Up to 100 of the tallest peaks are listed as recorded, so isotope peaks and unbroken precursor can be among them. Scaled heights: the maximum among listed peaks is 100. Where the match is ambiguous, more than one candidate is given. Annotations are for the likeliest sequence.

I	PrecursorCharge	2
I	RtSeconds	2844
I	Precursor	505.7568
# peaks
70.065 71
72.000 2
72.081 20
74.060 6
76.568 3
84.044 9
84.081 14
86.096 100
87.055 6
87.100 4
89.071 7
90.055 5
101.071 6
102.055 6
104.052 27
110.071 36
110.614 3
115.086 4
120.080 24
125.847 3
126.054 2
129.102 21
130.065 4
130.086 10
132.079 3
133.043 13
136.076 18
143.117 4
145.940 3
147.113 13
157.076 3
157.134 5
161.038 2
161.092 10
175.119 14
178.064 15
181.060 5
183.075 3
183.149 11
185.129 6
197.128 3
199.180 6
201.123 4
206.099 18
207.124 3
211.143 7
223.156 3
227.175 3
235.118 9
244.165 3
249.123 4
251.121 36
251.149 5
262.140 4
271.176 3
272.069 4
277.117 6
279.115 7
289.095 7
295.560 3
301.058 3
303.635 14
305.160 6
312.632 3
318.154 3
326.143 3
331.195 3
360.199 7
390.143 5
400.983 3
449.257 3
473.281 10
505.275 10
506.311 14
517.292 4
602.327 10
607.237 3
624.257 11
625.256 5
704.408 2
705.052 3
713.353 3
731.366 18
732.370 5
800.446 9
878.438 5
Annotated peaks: 70.065 is immonium P, 74.060 is immonium T, 84.044 is immonium Q-NH3, 86.096 is immonium L/I, 87.100 is immonium L/I+i, 90.055 is y1, 101.071 is immonium Q, 110.071 is immonium H, 133.043 is a1, 161.092 is y2, 272.069 is b2-NH3, 289.095 is b2, 312.632 is b5(2+), 390.143 is b3, 624.257 is b5, 625.256 is b5+i, 704.408 is y7-H2O
Candidate: C[Carbamidomethyl]QTPHLLAA, strong
PTMs: carbamidomethylation on C1
Calculated monoisotopic mass: 1009.5015 Da
Precursor error: -2.4 ppm
Bonds covered: 5 of 8
Order taken from the database: C1-Q2, P4-H5
Another precursor seems to contribute: MFEELGQR, 2+, precursor 505.24. Ions: 175.119 is y1, 279.115 is b2, 360.199 is y3, 473.281 is y4, 602.327 is y5, 731.366 is y6, 878.438 is y7

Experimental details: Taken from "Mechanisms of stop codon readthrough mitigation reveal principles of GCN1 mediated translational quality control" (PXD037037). The study covers Caenorhabditis elegans and Homo sapiens. Digest: trypsin. Peptides were fragmented with HCD and the spectra were recorded on Q Exactive HF.